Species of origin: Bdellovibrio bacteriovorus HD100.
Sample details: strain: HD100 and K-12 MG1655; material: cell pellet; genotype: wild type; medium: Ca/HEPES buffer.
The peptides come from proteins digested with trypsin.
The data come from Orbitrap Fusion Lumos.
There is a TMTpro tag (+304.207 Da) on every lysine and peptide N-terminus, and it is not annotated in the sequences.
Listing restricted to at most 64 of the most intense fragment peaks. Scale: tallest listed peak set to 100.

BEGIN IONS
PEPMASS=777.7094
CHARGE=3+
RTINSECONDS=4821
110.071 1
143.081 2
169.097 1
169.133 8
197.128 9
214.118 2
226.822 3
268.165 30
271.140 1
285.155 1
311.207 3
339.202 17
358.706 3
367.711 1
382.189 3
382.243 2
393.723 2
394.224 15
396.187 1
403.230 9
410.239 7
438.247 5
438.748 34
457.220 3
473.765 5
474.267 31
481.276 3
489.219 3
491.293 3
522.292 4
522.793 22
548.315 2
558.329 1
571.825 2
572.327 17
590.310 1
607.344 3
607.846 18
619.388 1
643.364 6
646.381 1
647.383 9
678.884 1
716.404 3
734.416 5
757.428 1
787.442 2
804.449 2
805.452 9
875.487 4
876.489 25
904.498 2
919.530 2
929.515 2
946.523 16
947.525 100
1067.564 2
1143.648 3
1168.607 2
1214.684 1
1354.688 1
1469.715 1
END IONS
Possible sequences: {"DM(+15.99)SHADWTYFNQLLNR": "90%"}
Modified residues: oxidation on M2
Theoretical neutral mass: 2330.1075 Da
Mass error: -0.5 ppm
Backbone bonds with an ion: 7 of 15
Protein match: Putative hydrolase (Bd0978, Q6MP85)
Protein positions: 123-138
Taxon: Bdellovibrio bacteriovorus
Precursor neutral mass: 2330.106 Da
Ion assignments:
m/z 110.071: H immonium
m/z 396.187: b4^2
m/z 489.219: b6^2
m/z 590.310: b3-64
m/z 757.428: y6
m/z 904.498: y7
m/z 1067.564: y8
m/z 1168.607: y9
m/z 1354.688: y10
m/z 1469.715: y11